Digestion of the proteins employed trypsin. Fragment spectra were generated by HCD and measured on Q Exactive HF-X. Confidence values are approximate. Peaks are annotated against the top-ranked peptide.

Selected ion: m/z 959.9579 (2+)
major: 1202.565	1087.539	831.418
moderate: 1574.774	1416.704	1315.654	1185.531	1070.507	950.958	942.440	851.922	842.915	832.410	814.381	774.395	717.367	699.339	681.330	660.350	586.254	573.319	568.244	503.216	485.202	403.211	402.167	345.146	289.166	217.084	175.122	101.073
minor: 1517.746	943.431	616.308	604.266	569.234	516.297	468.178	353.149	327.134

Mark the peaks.
101.07 [Q immonium]; 175.12 [y1]; 217.08 [b2]; 289.17 [y2]; 327.13 [b3-H2O]; 345.15 [b3]; 402.17 [b4]; 403.21 [y3]; 485.20 [b5-H2O]; 503.22 [b5]; 516.30 [y4]; 573.32 [y5]; 586.25 [b6-H2O]; 604.27 [b6]; 660.35 [y6]; 699.34 [b7-H2O]; 717.37 [y7]; 774.40 [y8]; 831.42 [y9]; 842.92 [y17-H2O++]; 851.92 [y17++]; 950.96 [parent-H2O++]; 1070.51 [y11-NH3]; 1087.54 [y11]; 1185.53 [y12-NH3]; 1202.57 [y12]; 1315.65 [y13]; 1416.70 [y14]; 1517.75 [y15]; 1574.77 [y16]

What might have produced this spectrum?
TDQGTTLDQQGGGSGLNNR, 0.99

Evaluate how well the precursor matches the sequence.
The mass error is +12.3 ppm, as the calculated m/z is 959.9461.

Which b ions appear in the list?
b2, b3, b4, b5 and b6.

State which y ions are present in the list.
y1, y2, y3, y4, y5, y6, y7, y8, y9, y11, y12, y13, y14, y15, y16 and y17.